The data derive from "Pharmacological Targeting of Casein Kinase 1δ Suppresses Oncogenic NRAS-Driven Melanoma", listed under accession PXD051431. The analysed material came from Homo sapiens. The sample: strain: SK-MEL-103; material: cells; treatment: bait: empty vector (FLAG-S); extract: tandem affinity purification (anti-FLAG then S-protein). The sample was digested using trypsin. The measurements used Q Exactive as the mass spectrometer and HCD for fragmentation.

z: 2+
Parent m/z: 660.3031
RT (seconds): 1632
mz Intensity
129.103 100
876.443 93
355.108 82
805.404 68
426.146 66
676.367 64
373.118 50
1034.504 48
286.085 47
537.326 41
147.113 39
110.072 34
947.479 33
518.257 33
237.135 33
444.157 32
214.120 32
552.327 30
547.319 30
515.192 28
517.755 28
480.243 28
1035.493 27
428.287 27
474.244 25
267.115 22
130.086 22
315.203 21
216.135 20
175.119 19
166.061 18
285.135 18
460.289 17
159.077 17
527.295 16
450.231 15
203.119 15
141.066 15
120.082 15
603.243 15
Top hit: C[Pyro-carbamidomethyl]AASAAEESGAGKK, probability 70%; else something unlisted, probability 30%
Assignments:
m/z 129.103: y1-H2O
m/z 130.086: y1-NH3
m/z 141.066: internal AS-H2O
m/z 147.113: y1
m/z 159.077: internal AS
m/z 286.085: b3
m/z 315.203: y3-NH3
m/z 355.108: b4-H2O
m/z 373.118: b4
m/z 426.146: b5-H2O
m/z 444.157: b5
m/z 460.289: y5
m/z 474.244: y10++
m/z 515.192: b6
m/z 517.755: y11++
m/z 518.257: y11++ iso1
m/z 547.319: y6
m/z 676.367: y7
m/z 805.404: y8
m/z 876.443: y9
m/z 947.479: y10
m/z 1034.504: y11